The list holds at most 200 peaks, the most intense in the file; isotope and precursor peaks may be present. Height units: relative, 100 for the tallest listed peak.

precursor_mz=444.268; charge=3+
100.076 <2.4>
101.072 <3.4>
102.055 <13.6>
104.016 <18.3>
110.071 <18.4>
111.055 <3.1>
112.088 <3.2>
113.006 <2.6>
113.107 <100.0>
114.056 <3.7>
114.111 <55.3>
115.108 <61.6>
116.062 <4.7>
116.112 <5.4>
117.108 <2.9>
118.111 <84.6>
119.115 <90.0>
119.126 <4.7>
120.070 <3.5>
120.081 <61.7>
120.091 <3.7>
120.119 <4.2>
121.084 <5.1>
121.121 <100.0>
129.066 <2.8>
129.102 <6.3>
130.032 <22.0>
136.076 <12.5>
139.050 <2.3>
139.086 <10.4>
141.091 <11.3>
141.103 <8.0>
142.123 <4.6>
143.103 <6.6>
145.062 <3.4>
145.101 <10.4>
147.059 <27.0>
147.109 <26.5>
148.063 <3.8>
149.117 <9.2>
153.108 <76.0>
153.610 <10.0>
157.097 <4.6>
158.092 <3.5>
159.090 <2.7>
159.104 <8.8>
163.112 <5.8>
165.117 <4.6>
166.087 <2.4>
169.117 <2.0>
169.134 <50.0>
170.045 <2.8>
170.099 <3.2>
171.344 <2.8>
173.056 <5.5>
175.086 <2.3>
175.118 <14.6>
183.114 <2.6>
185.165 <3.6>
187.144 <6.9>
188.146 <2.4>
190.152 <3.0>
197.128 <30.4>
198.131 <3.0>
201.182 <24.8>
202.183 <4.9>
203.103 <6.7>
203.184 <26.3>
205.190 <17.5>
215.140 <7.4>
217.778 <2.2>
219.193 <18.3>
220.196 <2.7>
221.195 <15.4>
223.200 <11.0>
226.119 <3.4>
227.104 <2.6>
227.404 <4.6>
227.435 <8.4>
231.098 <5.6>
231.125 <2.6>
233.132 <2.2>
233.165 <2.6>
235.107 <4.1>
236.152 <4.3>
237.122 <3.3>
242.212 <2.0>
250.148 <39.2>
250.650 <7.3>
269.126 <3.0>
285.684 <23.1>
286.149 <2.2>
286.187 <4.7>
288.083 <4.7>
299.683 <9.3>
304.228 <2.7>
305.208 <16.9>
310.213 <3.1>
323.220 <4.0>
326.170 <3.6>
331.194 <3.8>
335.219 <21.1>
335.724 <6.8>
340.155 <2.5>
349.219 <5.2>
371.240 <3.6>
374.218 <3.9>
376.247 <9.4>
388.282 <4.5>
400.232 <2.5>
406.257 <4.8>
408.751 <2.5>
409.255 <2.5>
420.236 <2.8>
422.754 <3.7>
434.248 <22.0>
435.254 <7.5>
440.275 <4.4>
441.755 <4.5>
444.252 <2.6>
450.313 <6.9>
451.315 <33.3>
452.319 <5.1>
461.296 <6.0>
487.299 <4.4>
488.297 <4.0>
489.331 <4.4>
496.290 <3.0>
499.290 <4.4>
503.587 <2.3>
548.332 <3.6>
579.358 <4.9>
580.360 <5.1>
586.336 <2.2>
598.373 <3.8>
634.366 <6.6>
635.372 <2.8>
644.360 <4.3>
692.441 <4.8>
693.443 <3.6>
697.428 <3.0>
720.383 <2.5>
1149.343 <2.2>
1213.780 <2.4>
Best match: [iTRAQ8plex]-H[Carbamidomethyl]VVFIAQR
Conf.: 0.40
Measured neutral mass: 1329.782 Da
Peak labels: 101.07: imm Q; 110.07: imm H; 112.09: imm R-NH3; 113.11: reporter; 114.11: reporter; 115.11: reporter; 116.11: reporter; 117.11: reporter; 118.11: reporter; 119.12: reporter; 120.12: reporter; 121.12: reporter; 158.09: y1-NH3+; 175.12: y1+; 250.15: b1++; 250.65: b1++ isotope; 286.15: y2-NH3+; 299.68: b2++; 349.22: b3++; 374.22: y3+; 422.75: b4++; 487.30: y4+; 499.29: b1+; 580.36: b2-H2O+; 598.37: b2+; 634.37: y5+; 635.37: y5+ isotope; 697.43: b3+

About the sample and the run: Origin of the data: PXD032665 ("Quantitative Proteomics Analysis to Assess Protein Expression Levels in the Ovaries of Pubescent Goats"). This one is from Capra hircus. Sample conditions: strain: Anhui white goat; material: ovary; itraq mix: prepubertal and pubertal ovaries. The proteins underwent trypsin digestion. Measured on Q Exactive HF.